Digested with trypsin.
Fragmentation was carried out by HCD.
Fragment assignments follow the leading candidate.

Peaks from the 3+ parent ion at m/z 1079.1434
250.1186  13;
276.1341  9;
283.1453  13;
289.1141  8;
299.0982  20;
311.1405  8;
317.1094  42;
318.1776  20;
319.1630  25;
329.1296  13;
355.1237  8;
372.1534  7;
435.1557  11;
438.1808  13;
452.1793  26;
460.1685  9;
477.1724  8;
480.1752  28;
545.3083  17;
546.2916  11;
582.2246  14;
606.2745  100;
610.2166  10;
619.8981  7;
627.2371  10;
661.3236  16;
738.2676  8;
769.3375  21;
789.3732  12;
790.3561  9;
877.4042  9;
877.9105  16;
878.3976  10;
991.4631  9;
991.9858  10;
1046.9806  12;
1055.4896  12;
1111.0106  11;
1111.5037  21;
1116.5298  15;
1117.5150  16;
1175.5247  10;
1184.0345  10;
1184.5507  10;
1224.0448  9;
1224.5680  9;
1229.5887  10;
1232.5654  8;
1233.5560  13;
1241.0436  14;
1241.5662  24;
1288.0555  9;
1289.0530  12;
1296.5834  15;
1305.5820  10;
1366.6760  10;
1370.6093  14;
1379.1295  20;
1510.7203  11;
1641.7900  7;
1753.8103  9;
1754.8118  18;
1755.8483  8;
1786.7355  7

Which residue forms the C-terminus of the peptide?
The residue is lysine (K).

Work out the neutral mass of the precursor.
The value is 3234.408 Da, the product of (m/z − 1.00728) and 3.

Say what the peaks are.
{"318.1776": "y3", "545.3083": "y5", "789.3732": "y7", "1116.5298": "y10", "1229.5887": "y11", "1366.6760": "y12", "1510.7203": "y14", "1753.8103": "y16", "877.4042": "y16++", "1055.4896": "y19++", "1184.0345": "y21++", "1241.0436": "y22++", "317.1094": "b3", "480.1752": "b4", "627.2371": "b5", "1224.0448": "b21++", "1046.9806": "y19-NH3++", "1111.0106": "y20-NH3++", "1175.5247": "y21-NH3++", "1232.5654": "y22-NH3++", "1296.5834": "y23-NH3++", "299.0982": "b3-H2O", "610.2166": "b5-NH3", "738.2676": "b6-NH3", "289.1141": "a3", "452.1793": "a4", "372.1534": "QNE internal", "877.9105": "y16++ isotope", "1111.5037": "y20-NH3++ isotope", "1754.8118": "y16 isotope"}

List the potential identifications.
{"DSNYFQNEQENINESGHINNVEDNINGK": "very strong"}

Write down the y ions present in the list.
y3, y5, y7, y10, y11, y12, y14, y16, y19, y21 and y22.

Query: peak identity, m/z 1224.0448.
The m/z 1224.0448 peak is b21++, meaning the first 21 residues (DSNYFQNEQENINESGHINNV), charge 2+.